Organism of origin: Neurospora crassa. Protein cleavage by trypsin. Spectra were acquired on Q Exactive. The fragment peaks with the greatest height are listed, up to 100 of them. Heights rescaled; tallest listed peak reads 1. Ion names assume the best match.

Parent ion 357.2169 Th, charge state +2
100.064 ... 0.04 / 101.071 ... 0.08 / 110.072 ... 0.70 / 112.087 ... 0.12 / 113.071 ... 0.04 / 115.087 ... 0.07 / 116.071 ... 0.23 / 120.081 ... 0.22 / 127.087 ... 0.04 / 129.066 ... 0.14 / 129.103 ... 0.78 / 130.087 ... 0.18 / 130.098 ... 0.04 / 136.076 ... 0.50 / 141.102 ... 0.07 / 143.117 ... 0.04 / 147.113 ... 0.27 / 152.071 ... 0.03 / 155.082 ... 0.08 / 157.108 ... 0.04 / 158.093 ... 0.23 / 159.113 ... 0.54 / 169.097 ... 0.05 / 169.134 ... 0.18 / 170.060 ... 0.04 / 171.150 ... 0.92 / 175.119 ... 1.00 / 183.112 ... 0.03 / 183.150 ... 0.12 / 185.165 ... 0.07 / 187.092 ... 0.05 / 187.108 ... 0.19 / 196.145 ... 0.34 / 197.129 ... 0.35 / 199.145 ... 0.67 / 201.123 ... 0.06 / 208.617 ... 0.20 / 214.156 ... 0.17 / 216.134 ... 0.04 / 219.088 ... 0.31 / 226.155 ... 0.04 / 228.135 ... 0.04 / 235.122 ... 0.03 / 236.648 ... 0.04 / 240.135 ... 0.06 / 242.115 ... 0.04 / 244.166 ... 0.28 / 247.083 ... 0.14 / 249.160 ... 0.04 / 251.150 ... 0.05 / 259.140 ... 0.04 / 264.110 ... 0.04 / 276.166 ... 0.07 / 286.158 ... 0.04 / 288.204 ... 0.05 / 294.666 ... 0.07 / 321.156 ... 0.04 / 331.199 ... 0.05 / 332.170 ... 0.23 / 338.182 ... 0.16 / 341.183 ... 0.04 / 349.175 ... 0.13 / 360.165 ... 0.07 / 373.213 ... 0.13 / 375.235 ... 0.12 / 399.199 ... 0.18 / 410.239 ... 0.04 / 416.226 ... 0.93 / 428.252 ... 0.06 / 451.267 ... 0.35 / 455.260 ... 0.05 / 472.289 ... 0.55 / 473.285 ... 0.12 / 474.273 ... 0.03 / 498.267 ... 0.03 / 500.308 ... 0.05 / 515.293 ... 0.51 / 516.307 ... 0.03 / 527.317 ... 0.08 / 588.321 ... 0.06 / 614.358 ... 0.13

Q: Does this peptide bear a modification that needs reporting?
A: No, nothing to report.

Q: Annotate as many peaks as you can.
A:
175.12	y1 +R
416.23	y4 +PGS
208.62	y4^2+
515.29	y5 +V
614.36	y6 +V
199.15	b2 +VV
157.11	y1-H2O
158.09	y1-NH3
399.20	y4-NH3
498.27	y5-NH3
171.15	a2
242.12	PGS internal
341.18	VPGS internal
112.09	R-NH3 immonium

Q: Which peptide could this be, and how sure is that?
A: VVVPGSR (confidence 90%)

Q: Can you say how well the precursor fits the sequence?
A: Calc. m/z 357.2189, error -5.5 ppm.

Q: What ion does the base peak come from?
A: At m/z 175.119: y1, corresponding to the last residue (R), charge 1+.